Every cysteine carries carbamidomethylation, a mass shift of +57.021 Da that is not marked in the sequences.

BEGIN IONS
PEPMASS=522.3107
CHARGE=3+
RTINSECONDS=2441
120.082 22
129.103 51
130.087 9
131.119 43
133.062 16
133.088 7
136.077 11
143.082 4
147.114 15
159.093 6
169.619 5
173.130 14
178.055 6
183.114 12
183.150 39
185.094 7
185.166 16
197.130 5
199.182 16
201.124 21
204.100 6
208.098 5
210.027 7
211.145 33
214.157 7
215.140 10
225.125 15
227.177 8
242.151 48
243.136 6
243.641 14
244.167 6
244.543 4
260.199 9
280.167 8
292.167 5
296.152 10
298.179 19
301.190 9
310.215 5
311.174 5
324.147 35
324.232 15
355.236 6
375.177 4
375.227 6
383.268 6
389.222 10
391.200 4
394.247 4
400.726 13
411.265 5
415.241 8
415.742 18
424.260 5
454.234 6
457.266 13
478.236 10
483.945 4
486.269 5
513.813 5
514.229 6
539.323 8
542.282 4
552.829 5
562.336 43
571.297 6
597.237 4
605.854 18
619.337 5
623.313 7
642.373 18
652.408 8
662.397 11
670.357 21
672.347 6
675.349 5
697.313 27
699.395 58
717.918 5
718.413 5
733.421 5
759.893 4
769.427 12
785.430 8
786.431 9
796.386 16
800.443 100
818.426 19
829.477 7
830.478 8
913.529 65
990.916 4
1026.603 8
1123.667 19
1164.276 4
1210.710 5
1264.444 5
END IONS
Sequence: LQLSPIITGGQRPGK, high, 99%
Modifications: none; Molecular formula: C69H121N21O20; Bonds covered: 10 of 14; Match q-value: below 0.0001; Organism: Trichoplusia ni; Observed mass: 1563.910 Da; Order not shown by the fragments: L1-Q2, G10-R12, P13-G14
Ion assignments:
129.103  y1-18
130.087  y1-17
147.114  y1
214.157  a2
225.125  b2-17
242.151  b2
280.167  internal LSP-18
298.179  internal LSP
301.190  y3
324.232  internal PII
355.236  b3
400.726  y8^2+
411.265  internal LSPI
424.260  b4-18
457.266  y9^2+
513.813  y10^2+
539.323  b5
562.336  y11^2+
605.854  y12^2+
642.373  y6
652.408  b6
662.397  y13^2+
699.395  y7
717.918  y14-17^2+
800.443  y8
913.529  y9
1026.603  y10
1123.667  y11
1210.710  y12

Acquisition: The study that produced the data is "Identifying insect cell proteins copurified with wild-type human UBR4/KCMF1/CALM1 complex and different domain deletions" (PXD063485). The sample was sourced from Trichoplusia ni. Protein digestion was performed with trypsin. Measured on Orbitrap Exploris 480 (HCD).